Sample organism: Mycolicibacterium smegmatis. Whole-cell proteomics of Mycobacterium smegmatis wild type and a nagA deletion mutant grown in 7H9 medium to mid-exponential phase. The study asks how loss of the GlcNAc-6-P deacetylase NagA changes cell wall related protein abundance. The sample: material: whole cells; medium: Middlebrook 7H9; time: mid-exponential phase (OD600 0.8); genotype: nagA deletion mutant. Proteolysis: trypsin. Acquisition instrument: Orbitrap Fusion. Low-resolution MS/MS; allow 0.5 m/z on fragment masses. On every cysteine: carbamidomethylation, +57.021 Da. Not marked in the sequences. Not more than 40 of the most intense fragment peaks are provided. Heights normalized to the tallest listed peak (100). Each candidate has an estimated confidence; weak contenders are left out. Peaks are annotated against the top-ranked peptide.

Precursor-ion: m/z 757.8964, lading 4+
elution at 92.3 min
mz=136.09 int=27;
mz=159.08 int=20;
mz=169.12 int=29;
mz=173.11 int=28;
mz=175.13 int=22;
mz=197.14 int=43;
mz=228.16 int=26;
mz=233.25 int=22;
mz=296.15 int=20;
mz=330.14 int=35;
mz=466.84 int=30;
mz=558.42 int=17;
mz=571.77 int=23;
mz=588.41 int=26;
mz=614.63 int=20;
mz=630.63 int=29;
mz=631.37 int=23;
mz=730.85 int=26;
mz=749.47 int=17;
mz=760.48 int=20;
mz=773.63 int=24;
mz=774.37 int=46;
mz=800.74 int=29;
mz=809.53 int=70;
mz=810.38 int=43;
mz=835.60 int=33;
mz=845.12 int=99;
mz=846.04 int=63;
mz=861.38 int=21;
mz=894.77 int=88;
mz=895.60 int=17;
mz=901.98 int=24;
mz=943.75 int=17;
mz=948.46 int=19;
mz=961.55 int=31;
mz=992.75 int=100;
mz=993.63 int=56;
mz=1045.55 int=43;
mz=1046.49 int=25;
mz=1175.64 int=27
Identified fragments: 175.13 -> y1, 588.41 -> y5, 630.63 -> y11^2, 774.37 -> y14^2, 809.53 -> y15^2, 845.12 -> y16^2, 894.77 -> y17^2, 992.75 -> y19^2, 835.60 -> b7, 466.84 -> b8^2, 1045.55 -> b9, 571.77 -> b10^2, 136.09 -> imm(Y), 159.08 -> imm(W), 1046.49 -> b9 isotope
Top hit: YVAHNYSPLPVVAASAEGVWITDVTGRR
How sure: 90%
Formula: C137H210N38O40; Mass error: -0.1 ppm; Bonds covered: 11 of 27; Observed mass: 3027.556 Da